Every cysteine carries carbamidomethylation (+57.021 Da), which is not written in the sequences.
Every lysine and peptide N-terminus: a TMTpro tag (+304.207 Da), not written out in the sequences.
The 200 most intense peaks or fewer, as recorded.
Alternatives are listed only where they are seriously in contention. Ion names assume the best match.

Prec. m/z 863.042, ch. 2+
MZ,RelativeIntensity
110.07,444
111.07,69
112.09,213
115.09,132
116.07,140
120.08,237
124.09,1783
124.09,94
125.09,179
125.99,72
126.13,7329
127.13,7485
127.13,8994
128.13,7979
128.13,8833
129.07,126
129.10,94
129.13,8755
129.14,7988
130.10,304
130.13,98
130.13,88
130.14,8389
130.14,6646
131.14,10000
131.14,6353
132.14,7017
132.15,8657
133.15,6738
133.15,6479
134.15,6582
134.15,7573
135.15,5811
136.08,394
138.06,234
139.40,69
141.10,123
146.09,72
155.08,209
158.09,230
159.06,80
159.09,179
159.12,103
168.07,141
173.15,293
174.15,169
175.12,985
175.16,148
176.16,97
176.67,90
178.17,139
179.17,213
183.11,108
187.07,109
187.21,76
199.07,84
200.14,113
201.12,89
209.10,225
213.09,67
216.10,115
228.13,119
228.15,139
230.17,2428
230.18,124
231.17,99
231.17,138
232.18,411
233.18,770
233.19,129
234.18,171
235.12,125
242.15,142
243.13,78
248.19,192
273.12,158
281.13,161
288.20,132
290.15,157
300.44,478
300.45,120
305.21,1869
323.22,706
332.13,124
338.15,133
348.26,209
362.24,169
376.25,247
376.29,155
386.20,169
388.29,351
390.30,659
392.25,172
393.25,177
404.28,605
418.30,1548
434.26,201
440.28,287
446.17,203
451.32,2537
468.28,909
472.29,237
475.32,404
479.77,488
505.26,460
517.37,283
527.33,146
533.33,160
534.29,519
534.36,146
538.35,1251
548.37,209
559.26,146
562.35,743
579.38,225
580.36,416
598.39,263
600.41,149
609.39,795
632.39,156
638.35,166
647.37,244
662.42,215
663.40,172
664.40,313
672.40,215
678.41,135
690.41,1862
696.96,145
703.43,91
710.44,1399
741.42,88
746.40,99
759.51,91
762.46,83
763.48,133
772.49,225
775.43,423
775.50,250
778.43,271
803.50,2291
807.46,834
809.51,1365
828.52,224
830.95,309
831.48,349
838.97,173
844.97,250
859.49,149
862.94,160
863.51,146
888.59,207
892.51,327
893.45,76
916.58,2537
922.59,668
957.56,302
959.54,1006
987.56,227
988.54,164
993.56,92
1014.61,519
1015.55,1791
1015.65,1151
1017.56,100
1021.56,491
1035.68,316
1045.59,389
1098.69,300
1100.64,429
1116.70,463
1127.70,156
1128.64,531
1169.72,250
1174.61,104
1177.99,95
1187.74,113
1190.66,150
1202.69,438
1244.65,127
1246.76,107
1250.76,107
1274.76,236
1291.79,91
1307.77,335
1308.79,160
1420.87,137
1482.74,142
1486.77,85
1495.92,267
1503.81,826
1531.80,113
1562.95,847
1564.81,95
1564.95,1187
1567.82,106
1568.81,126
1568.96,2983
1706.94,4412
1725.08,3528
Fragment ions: [(451.32, "y1"), (538.35, "y2"), (609.39, "y3"), (710.44, "y4"), (809.51, "y5"), (922.59, "y6"), (1035.68, "y7"), (1250.76, "y9"), (418.30, "b1"), (475.32, "b2"), (562.35, "b3"), (690.41, "b4"), (803.50, "b5"), (916.58, "b6"), (1015.65, "b7"), (1116.70, "b8"), (1187.74, "b9"), (1274.76, "b10"), (672.40, "b4-H2O"), (1098.69, "b8-H2O"), (1169.72, "b9-H2O"), (390.30, "a1"), (534.36, "a3"), (662.42, "a4"), (775.50, "a5"), (888.59, "a6"), (1246.76, "a10"), (1725.08, "p"), (273.12, "int GSQ"), (386.20, "int GSQL"), (305.21, "tag ion"), (126.13, "tag reporter"), (127.13, "tag reporter"), (127.13, "tag reporter"), (128.13, "tag reporter"), (128.13, "tag reporter"), (129.13, "tag reporter"), (129.14, "tag reporter"), (130.13, "tag reporter"), (130.13, "tag reporter"), (130.14, "tag reporter"), (130.14, "tag reporter"), (131.14, "tag reporter"), (131.14, "tag reporter"), (132.14, "tag reporter"), (132.15, "tag reporter"), (133.15, "tag reporter"), (133.15, "tag reporter"), (134.15, "tag reporter"), (134.15, "tag reporter"), (135.15, "tag reporter")]
Proposed peptides:
  LGSQLIVTASK, 0.99
Modified residues: only the fixed ones
Elemental formula: C65[13C]14H139N15[15N]4O22
Theoretical neutral mass: 1724.0693 Da
Cleavages seen: 10 of 10
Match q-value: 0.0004
Source protein: Protein FAM171A1 (FAM171A1, Q5VUB5)
Organism: Homo sapiens
Order not shown by the fragments: none

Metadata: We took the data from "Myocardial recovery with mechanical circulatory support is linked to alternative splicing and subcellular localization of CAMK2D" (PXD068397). Origin (species): Homo sapiens. The protease used was trypsin. Acquisition was done on Q Exactive HF-X. Processing: isotope clusters collapsed and converted to charge 1; other peaks left as measured.